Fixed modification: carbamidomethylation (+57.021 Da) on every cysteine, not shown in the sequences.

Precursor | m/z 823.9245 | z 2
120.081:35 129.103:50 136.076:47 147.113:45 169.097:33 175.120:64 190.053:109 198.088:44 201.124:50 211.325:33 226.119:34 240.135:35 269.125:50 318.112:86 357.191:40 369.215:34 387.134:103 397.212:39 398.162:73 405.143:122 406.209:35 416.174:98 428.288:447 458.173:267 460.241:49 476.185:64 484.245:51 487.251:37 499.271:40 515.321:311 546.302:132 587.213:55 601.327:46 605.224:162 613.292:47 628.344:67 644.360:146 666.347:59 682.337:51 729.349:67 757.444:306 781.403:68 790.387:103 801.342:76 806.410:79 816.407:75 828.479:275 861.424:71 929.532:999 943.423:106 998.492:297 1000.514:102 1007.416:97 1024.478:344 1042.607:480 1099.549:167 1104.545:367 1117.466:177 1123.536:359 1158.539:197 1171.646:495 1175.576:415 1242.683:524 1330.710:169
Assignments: 129.103 [y1-H2O], 147.113 [y1], 169.097 [PA internal], 190.053 [b1], 318.112 [b2], 369.215 [SPAI internal], 387.134 [b3-H2O], 405.143 [b3], 416.174 [QSAE internal], 428.288 [y4], 458.173 [b4-H2O], 476.185 [b4], 515.321 [y5], 587.213 [b5-H2O], 605.224 [b5], 644.360 [y6], 757.444 [y7], 801.342 [b7-H2O], 828.479 [y8], 929.532 [y9], 1042.607 [y10], 1171.646 [y11], 1242.683 [y12]
Candidate sequences:
- (+42.01)-M(+15.99)QSAEITALESPAIK (99%)
Chemical formula: C70H119N17O26S | Monoisotopic mass: 1645.8233 Da | Mass error: +6.8 ppm | Matched intensity: 54% | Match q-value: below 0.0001

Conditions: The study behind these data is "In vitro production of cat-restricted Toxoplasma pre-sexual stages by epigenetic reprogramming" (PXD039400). The study covers Homo sapiens and Toxoplasma gondii RH. Sample conditions: strain: RH AP2XII-1 mAID / AP2XI-2 mAID; material: infected human foreskin fibroblast cells; genotype: AP2XII-1 and AP2XI-2 conditional double knockdown (auxin-inducible degron); treatment: indole-3-acetic acid (AP2 depletion); time: 48 h; medium: DMEM with 10% fetal bovine serum. Enzymatic digestion was performed using trypsin. The data come from Q Exactive HF.